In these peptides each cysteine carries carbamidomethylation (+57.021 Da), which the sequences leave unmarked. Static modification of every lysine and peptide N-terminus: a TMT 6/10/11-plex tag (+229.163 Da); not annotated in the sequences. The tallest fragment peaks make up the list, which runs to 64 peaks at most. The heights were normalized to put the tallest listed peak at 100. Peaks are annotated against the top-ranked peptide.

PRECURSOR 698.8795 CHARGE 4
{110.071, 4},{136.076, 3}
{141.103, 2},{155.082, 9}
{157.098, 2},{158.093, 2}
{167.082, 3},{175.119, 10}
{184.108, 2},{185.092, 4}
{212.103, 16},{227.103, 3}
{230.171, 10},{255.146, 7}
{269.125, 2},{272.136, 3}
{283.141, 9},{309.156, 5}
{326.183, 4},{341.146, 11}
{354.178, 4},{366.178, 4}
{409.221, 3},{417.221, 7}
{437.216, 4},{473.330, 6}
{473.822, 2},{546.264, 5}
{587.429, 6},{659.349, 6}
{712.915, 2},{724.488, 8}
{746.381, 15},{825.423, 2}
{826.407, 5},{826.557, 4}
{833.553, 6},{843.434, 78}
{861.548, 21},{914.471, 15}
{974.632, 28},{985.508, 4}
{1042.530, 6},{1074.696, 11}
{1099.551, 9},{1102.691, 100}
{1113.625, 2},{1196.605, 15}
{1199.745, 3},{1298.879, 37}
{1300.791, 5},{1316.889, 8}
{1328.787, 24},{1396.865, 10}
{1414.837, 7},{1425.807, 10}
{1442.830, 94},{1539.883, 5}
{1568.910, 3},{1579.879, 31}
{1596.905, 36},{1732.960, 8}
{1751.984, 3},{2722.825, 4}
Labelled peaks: 175.12 y1; 417.22 y3; 546.26 y4; 659.35 y5; 746.38 y6; 843.43 y7; 914.47 y8; 985.51 y9; 1042.53 y10; 1099.55 y11; 1196.61 y12; 587.43 b1; 724.49 b2; 861.55 b3; 974.63 b4; 1102.69 b5; 1199.75 b6; 1328.79 b7; 1442.83 b8; 1539.88 b9; 1596.91 b10; 158.09 y1-NH3; 272.14 y2-NH3; 825.42 y7-H2O; 826.41 y7-NH3; 1425.81 b8-NH3; 712.92 b8-H2O++; 1579.88 b10-NH3; 1732.96 b12-H2O; 833.55 a3; 1074.70 a5; 1300.79 a7; 1414.84 a8; 1568.91 a10; 155.08 internal PG; 157.10 internal PS-CO; 167.08 internal PS-H2O; 184.11 internal NP-CO; 185.09 internal PS; 212.10 internal NP; 227.10 internal PE; 269.13 internal NPG; 283.14 internal PGGA; 309.16 internal PGPG; 341.15 internal PEN; 354.18 internal PGGAA; 366.18 internal NPGP; 437.22 internal PGPGGA; 110.07 immonium H; 230.17 tag ion
ID: KHHLQPENPGPGGAAPSLEQNR 99%
Modified residues: only the fixed ones
Elemental formula: C115[13C]8H196N36[15N]2O36
Calculated mass: 2791.4884 Da
Error: +0.2 ppm
Matched intensity: 88%
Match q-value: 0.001
Organism: Homo sapiens
Measured neutral mass: 2791.489 Da
Stretches of unproven order: Q20-N21

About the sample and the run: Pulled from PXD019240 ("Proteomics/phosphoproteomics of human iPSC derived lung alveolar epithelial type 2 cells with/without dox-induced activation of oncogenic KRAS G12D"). The specimen is from Homo sapiens. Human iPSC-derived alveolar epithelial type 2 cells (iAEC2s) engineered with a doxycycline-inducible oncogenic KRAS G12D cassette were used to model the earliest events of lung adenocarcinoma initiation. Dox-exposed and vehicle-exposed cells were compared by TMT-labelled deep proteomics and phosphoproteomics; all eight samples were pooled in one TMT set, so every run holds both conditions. Sample conditions: strain: iPSC line with NKX2-1 GFP and SFTPC tdTomato reporters; material: iPSC-derived alveolar epithelial type 2 cells; genotype: doxycycline-inducible KRAS G12D in AAVS1; extract: whole proteome; tmt mix: doxycycline vs vehicle. Proteins were digested with trypsin. The experiment used Q Exactive HF-X as its mass spectrometer. Processing: isotope clusters collapsed and converted to charge 1; other peaks left as measured.